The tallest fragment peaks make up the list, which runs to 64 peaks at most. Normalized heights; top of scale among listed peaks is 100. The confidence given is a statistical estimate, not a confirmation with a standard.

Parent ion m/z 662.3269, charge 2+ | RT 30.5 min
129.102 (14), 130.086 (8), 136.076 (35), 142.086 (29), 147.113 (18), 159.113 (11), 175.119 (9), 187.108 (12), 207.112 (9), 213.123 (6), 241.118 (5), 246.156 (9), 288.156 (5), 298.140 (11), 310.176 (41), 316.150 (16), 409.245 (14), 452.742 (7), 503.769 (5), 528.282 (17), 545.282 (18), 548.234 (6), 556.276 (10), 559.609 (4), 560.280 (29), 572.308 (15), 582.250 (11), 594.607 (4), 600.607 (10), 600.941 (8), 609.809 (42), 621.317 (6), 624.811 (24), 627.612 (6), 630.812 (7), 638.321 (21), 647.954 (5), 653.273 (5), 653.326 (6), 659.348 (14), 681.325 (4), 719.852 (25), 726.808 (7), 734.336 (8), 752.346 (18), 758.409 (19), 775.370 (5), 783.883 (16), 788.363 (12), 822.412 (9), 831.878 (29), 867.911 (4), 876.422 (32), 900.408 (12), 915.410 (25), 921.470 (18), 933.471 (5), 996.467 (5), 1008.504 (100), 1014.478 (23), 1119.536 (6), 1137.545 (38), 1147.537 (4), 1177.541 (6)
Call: K[Carboxymethyl]ESYSVYVYK - fair
Neutral mass: 1322.639 Da
Fragment assignments:
y(1)-H2O: 129.102
y(1)-NH3: 130.086
imm Y: 136.076
y(1): 147.113
a(1): 159.113
internal SV: 187.108
a(2): 288.156
b(2)-H2O: 298.140
y(2): 310.176
b(2): 316.150
y(3): 409.245
b(4)-H2O: 548.234
y(4): 572.308
b(5): 653.273
p-H2O++: 653.326
b(6)-H2O: 734.336
b(6): 752.346
y(6): 758.409
b(7): 915.410
y(7): 921.470
b(8)-H2O: 996.467
y(8): 1008.504
b(8): 1014.478
y(9)-H2O: 1119.536
y(9): 1137.545
b(9): 1177.541

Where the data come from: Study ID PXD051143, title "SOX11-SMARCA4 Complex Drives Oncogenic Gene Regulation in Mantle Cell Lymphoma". Derived from Homo sapiens. The sample: strain: JVM2; material: nuclear protein extract; genotype: BioID2-SOX11 fusion; treatment: doxycycline 0.1 ug/mL and biotin 50 uM; time: 24 h; extract: streptavidin pull-down of biotinylated proteins. The proteins underwent trypsin digestion. The fragmentation method was HCD, and the measurements were made on Orbitrap Fusion Lumos.